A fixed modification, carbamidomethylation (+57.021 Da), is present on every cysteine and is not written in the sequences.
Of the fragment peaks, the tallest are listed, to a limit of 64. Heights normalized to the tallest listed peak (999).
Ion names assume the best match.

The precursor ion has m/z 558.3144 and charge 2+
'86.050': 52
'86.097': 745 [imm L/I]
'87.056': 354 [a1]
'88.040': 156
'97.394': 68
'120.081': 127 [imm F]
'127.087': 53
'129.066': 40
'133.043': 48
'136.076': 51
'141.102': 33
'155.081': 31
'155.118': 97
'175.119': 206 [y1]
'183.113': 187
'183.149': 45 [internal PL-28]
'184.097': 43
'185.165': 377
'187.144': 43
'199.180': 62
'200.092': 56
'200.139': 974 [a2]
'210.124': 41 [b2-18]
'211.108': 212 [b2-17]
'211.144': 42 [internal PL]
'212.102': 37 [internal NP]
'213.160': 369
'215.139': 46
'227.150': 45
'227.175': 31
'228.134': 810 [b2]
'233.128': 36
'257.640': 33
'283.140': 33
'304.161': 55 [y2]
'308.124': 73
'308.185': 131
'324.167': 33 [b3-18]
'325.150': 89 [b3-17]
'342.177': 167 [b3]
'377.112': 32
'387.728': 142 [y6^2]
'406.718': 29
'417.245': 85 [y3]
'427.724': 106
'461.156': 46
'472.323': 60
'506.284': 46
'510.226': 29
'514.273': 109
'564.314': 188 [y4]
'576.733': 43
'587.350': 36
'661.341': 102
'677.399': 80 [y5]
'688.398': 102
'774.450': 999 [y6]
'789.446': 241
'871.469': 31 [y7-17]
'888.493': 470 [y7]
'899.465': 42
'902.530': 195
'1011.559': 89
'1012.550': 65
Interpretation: NLNPLFLER (very strong, 99%)
PTMs: none
Chemical formula: C51H82N14O14
Calculated monoisotopic mass: 1114.6135 Da
Intensity explained: 62%
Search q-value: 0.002
Protein match: Neurexin-4 (PLOB_00044579, A0ABN8PK57)
Position in protein: 734-742
Order not fixed by the main ion series: N1-L2

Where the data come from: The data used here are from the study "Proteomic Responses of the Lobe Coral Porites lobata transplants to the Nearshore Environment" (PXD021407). Derived from Porites lobata. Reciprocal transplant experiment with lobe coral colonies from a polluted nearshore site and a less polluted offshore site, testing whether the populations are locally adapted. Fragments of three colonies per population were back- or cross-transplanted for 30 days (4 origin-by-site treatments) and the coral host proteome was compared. Experimental condition: material: coral fragment; extract: host S9 post-mitochondrial protein fraction, tryptic digest. Digestion protease: trypsin. Recorded with HCD fragmentation (instrument: Q Exactive).